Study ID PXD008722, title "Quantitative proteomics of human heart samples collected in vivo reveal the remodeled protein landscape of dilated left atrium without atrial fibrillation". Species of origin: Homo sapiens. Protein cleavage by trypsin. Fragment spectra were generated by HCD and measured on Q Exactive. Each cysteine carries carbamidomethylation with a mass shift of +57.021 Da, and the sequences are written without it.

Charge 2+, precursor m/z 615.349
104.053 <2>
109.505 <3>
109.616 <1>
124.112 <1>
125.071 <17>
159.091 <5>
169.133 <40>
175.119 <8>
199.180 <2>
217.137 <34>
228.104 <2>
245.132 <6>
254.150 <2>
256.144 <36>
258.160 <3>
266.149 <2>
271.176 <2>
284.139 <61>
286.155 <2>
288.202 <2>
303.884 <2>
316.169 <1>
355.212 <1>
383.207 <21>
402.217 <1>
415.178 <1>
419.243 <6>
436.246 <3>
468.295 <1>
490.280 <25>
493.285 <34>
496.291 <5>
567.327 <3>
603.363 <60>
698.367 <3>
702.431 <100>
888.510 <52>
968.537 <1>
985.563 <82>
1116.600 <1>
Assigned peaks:
mz,ion
175.119,y(1)
288.202,y(2)
419.243,y(3)
490.280,y(4)
603.363,y(5)
702.431,y(6)
888.510,y(7)
985.563,y(8)
493.285,y(8)++
1116.600,y(9)
245.132,b(2)
271.176,y(2)-NH3
402.217,y(3)-NH3
436.246,y(7)-NH3++
968.537,y(8)-NH3
217.137,a(2)
256.144,internal-PW-CO
258.160,internal-WV-CO
284.139,internal-PW
286.155,internal-WV
316.169,internal-LAM
383.207,internal-PWV
415.178,internal-MPW
496.291,internal-PWVL
567.327,internal-PWVLA
698.367,internal-PWVLAM
104.053,Imm-M
159.091,Imm-W
ID: LMPWVLAMIR (0.99)
PTMs: none
Chemical formula: C58H96N14O11S2
Protein match: Glutathione S-transferase theta-1 (GSTT1, P30711)
Taxon: Homo sapiens
Neutral mass: 1228.683 Da
Order taken from the database: none